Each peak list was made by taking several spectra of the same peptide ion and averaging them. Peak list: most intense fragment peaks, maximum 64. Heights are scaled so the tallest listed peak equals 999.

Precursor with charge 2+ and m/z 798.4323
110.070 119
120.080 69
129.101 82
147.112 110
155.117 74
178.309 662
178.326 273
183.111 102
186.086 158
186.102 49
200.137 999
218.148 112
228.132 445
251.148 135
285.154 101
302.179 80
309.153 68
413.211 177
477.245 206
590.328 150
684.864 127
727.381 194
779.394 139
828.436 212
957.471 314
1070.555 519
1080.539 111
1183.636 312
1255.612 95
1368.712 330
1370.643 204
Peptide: NIGQILETHLGMAAK - near certain, 99%
Modified residues: none; Formula: C69H118N20O21S; Theoretical neutral mass: 1594.8501 Da; Intensity explained: 71%; Bonds covered: 11 of 14; Source protein: DNA-directed RNA polymerase subunit beta (rpoB, P0A8V2); Residues the ladder does not order: N1-I2, G11-A13
Peak annotations:
147.112: y1
218.148: y2
477.245: y5
590.328: y6
727.381: y7
828.436: y8
957.471: y9
1070.555: y10
1183.636: y11
1368.712: y13
684.864: y13^2
228.132: b2
285.154: b3
413.211: b4
129.101: y1-H2O
200.137: a2
186.086: int. GQ
251.148: int. HL
110.070: immonium H

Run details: The sample was taken from Escherichia coli. Fragmentation mode: HCD.